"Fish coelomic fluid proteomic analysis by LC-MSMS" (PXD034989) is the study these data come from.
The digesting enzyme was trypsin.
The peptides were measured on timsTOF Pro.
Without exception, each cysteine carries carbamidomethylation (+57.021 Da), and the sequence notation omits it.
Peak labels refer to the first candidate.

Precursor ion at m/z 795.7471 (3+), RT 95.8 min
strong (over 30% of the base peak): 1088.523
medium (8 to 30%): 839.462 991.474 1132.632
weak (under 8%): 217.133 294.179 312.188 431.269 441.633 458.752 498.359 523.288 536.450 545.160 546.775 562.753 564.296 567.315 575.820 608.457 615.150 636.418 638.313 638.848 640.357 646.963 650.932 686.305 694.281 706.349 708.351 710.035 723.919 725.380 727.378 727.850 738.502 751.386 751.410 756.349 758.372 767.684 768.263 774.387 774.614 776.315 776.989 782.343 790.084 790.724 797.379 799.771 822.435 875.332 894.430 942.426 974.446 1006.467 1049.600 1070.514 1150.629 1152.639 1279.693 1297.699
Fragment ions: y6 at 708.35; y8 +AD at 894.43; y9 +P at 991.47; y10 +P at 1088.52; y13++ +LTF at 725.38; b8 at 839.46; b10 +PL at 1049.60; b11 +T at 1150.63; b12 +F at 1297.70; y9-NH3 at 974.45; y10-H2O at 1070.51; b7-NH3 at 751.41; b8-NH3 at 822.44; b11-H2O at 1132.63; b12-H2O at 1279.69; precursor-NH3+++ at 790.08
Leading candidate: LQGLLNEAPLTFPPADIFDEGK [highly likely, 90%]
Elemental formula: C110H169N25O34; Calculated monoisotopic mass: 2384.2264 Da; Precursor mass error: -2.9 ppm; Intensity explained: 61%; Backbone bonds with an ion: 8 of 21; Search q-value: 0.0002; Order not fixed by the main ion series: L1-A8, A15-D16, I17-K22